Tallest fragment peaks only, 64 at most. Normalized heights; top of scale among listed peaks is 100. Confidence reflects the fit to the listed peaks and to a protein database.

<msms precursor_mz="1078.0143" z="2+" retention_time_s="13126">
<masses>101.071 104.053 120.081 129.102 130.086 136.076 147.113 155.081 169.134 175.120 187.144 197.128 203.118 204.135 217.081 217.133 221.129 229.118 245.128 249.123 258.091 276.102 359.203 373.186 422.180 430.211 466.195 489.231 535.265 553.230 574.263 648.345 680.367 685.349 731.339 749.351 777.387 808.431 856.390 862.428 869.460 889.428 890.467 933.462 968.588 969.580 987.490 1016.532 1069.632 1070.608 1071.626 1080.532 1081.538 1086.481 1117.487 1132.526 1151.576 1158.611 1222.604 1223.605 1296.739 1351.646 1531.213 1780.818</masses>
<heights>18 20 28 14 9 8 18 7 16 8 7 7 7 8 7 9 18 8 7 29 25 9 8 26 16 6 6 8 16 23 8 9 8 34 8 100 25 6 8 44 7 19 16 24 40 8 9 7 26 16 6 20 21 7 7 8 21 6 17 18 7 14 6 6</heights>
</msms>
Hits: {"GSMVGPFQEAAFALPVSGM(ox)DK": 0.99}
Modified residues: oxidation on M19
Matched intensity: 55%
Protein match: Peptidyl-prolyl cis-trans isomerase NIMA-interacting 4 (PIN4, Q9Y237)
Position in protein: 88-108
Neutral mass: 2154.014 Da
Order taken from the database: G1-M3, V4-Q8, P15-V16, G18-D20
Peaks accounted for: 147.113 = y1 | 466.195 = y4 | 553.230 = y5 | 749.351 = y7 | 862.428 = y8 | 933.462 = y9 | 1080.532 = y10 | 1151.576 = y11 | 1222.604 = y12 | 1351.646 = y13 | 276.102 = b3 | 129.102 = y1-H2O | 130.086 = y1-NH3 | 489.231 = y5-CH4SO | 685.349 = y7-CH4SO | 731.339 = y7-H2O | 1016.532 = y10-CH4SO | 1158.611 = y12-CH4SO | 258.091 = b3-H2O | 373.186 = int PFQ | 101.071 = imm(Q) | 104.053 = imm(M) | 120.081 = imm(F) | 1081.538 = y10 isotope | 1223.605 = y12 isotope

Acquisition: Sample: Homo sapiens. Experimental condition: material: cell line; strain: SKOV3IP1. Proteins were subjected to digestion with trypsin. The technique used to fragment the peptides was HCD.